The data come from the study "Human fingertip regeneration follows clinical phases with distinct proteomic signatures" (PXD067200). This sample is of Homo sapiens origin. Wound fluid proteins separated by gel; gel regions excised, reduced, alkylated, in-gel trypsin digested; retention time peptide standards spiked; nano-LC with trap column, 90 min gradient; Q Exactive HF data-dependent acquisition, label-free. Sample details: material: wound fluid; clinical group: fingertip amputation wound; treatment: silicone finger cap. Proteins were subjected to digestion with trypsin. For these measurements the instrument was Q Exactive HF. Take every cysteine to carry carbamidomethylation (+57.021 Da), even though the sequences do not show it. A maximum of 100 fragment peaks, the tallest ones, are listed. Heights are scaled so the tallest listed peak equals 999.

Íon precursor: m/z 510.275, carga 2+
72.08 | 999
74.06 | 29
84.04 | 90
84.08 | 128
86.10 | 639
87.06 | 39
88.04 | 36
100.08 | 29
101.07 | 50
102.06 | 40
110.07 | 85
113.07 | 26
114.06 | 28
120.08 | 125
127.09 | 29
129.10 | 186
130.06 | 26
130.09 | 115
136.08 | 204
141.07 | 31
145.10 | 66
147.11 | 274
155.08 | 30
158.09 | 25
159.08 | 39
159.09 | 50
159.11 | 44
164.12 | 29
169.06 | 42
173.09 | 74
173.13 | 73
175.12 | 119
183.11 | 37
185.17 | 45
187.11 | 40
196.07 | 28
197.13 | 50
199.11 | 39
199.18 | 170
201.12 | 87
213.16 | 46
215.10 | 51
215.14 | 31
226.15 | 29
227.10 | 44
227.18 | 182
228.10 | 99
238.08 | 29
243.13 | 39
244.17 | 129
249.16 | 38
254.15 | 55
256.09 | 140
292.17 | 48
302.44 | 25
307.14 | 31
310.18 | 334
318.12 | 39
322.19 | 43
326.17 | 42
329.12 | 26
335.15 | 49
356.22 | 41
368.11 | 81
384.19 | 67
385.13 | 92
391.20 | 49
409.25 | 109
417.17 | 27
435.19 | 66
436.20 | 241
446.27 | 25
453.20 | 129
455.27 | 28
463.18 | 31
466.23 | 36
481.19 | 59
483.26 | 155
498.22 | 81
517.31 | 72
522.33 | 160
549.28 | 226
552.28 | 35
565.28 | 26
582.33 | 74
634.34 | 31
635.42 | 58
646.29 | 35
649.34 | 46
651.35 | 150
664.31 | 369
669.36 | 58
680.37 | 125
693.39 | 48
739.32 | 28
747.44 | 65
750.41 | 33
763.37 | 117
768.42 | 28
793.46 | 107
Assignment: [+26.0157]-DNELLVYK - 85%
Modifications: an acetaldehyde adduct on the N-terminus
Source protein: Serum amyloid P-component (APCS, P02743)
Species: Homo sapiens
Precursor neutral mass: 1018.535 Da
Annotation: 72.08 imm. V, 84.04 imm. E-H2O, 84.08 imm. K-NH3, 86.10 imm. L/I, 87.06 imm. N, 88.04 imm. D, 102.06 imm. E, 114.06 a1, 129.10 y1-H2O, 130.09 y1-NH3, 136.08 imm. Y, 147.11 y1, 228.10 a2, 238.08 b2-H2O, 256.09 b2, 292.17 y2-H2O, 310.18 y2, 356.22 internal ELL, 368.11 b3-NH3, 385.13 b3, 409.25 y3, 481.19 b4-NH3, 498.22 b4, 522.33 y4, 747.44 y6-NH3